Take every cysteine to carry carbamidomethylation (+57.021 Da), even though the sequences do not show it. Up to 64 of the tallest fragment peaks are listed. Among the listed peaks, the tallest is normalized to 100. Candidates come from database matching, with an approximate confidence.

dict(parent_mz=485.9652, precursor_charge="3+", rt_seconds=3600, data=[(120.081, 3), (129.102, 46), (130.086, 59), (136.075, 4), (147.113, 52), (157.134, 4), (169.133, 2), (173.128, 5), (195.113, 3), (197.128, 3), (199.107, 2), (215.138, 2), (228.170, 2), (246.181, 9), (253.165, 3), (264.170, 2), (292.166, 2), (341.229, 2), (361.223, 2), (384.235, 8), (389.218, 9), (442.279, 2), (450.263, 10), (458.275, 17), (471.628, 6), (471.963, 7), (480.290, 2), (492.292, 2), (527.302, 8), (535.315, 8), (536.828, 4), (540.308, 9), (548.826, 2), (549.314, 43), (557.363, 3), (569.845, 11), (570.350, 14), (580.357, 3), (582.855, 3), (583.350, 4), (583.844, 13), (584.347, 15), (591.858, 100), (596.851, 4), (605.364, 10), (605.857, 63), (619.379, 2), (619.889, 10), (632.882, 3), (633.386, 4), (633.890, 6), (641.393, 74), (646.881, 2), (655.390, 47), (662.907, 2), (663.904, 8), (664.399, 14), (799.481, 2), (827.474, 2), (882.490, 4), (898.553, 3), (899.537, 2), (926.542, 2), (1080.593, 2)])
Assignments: 147.11 y1+ +K | 246.18 y2+ +V | 557.36 y5+ +PTI | 536.83 y9++ | 384.24 b3+ +[Carbamyl]-AIR | 580.36 b5+ +PV | 450.26 b7++ +YR | 549.31 b9++ +PT | 605.86 b10++ +I | 655.39 b11++ +V | 129.10 y1-H2O+ | 130.09 y1-NH3+ | 228.17 y2-H2O+ | 662.91 y11-NH3++ | 882.49 b7-NH3+ | 1080.59 b9-NH3+ | 540.31 b9-H2O++ | 596.85 b10-H2O++ | 646.88 b11-NH3++ | 480.29 precursor-NH3+++ | 169.13 int(PV-CO) | 197.13 int(PV) | 199.11 int(PT) | 215.14 int(TI) | 136.08 immonium Y
Top hit: [Carbamyl]-AIRPVYRPTIVK
Estimated probability: 0.70
Also possible: none
Observed mass: 1454.874 Da

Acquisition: Organism: Trichoplusia ni. Experimental condition: strain: High Five cells; material: purified recombinant human UBR4/KCMF1/CALM1 complex with copurified insect proteins; extract: HisTrap affinity and size-exclusion purification. The peptides come from proteins digested with trypsin. Note that the data were acquired on Orbitrap Exploris 480 with HCD fragmentation.